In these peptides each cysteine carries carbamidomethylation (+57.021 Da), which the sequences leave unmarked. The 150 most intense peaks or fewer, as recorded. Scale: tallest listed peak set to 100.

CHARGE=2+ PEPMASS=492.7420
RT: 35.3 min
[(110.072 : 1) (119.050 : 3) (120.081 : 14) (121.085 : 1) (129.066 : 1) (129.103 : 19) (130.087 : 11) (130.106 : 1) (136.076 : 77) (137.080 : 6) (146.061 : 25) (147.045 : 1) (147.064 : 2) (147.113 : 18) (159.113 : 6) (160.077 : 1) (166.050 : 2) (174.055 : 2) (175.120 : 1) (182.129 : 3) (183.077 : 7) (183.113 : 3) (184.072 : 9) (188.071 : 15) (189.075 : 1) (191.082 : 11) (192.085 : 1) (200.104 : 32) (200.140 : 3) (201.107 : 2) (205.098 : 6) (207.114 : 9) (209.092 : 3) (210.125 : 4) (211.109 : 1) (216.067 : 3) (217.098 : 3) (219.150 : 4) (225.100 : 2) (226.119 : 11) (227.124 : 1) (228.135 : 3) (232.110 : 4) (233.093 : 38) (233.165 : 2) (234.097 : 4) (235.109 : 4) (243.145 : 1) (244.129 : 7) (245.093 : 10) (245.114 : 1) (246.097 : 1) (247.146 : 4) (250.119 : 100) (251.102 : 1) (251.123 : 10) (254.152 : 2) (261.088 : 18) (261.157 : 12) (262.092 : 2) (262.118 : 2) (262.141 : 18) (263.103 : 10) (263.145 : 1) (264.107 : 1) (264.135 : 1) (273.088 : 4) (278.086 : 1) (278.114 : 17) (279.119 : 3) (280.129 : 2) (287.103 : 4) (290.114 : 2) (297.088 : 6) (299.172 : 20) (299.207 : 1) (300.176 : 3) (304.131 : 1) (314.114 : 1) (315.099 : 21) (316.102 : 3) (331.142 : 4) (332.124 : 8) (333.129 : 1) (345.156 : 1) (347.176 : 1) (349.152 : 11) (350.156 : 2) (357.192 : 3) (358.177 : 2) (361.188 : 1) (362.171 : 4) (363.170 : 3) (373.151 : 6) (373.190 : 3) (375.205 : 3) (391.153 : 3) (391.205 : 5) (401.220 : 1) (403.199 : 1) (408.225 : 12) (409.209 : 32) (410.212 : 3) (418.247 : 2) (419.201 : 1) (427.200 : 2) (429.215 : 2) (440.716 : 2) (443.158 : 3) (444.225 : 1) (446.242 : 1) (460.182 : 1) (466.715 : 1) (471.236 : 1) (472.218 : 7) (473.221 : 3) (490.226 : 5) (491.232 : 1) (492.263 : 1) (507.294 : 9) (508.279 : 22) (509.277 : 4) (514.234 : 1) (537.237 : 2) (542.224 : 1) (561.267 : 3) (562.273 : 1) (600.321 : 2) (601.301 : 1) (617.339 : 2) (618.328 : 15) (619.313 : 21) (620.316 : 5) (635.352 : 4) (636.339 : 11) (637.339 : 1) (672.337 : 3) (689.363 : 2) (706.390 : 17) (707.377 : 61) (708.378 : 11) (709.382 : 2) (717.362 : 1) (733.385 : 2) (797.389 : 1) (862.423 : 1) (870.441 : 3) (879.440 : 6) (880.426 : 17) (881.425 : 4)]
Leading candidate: NYAQVFN[+0.9840]K (prob. 85%); alternatively NYAQ[+0.9840]VFNK (prob. 15%)
Mods: deamidation on N7
Mass error: -1.8 ppm
Share of listed intensity explained: 60%
Bond coverage: 7 of 7
Source protein: eIF5-mimic protein 1 (BZW2, Q9Y6E2)
Residues: 110-117
Observed mass: 983.469 Da
Order taken from the database: none
Peak labels, taking the likeliest candidate: 250.119 a2, 136.076 immonium Y, 707.377 y6, 409.209 y3, 200.104 int. AQ, 508.279 y4, 619.313 y5-NH3, 299.172 int. AQV, 129.103 y1-H2O, 147.113 y1, 262.141 y2, 261.088 b2-NH3, 278.114 b2, 120.081 immonium F, 636.339 y5, 708.378 y6+i, 349.152 b3, 130.087 y1-NH3, 251.123 a2+i, 263.103 int. FN[+0.9840], 207.114 int. YA-CO, 332.124 b3-NH3, 244.129 y2-H2O, 137.080 immonium Y+i, 620.316 y5-NH3+i, 331.142 b3-H2O, 219.150 int. VF-CO, 235.109 int. YA, 247.146 int. VF, 362.171 int. VFN[+0.9840], 410.212 y3+i, 200.140 int. QV-CO, 279.119 b2+i, 228.135 int. QV, 870.441 y7, 363.170 int. YAQ, 300.176 int. AQV+i, 375.205 int. QVF, 709.382 y6+2i, 262.092 b2-NH3+i, 201.107 int. AQ+i, 350.156 b3+i, 245.114 y2-NH3, 263.145 y2+i, 446.242 int. AQVF, 130.106 y1-H2O+i, 333.129 b3-NH3+i, 637.339 y5+i, 460.182 b4-NH3, 121.085 immonium F+i, 264.107 int. FN[+0.9840]+i

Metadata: The sample originates from Homo sapiens. Proteolysis: trypsin. Precursors were fragmented using HCD.